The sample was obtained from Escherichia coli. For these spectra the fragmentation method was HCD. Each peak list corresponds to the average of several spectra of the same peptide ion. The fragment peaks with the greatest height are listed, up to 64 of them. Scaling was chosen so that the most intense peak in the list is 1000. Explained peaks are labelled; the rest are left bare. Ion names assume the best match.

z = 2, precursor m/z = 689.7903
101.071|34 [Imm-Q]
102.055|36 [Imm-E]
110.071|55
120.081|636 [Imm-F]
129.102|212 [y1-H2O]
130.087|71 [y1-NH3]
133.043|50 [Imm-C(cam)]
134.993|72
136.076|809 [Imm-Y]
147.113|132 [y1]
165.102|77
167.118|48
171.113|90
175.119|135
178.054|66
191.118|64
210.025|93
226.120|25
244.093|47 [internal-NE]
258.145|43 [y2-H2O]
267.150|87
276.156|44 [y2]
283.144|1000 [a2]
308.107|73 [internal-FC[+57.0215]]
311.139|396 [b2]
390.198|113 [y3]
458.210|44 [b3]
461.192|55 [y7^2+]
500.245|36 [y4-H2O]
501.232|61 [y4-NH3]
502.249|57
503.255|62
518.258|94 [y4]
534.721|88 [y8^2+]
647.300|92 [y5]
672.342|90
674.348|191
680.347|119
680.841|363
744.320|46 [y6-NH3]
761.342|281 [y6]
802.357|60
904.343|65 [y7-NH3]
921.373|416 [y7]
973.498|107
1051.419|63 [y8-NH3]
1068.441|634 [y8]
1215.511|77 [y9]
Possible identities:
1) YFFC[+57.0215]NEQNEK: high, 99%
Modifications: carbamidomethylation on C4
Molecular formula: C61H83N15O20S
Monoisotopic mass: 1377.5660 Da
Bonds covered: 9 of 9
Stretches of unproven order: none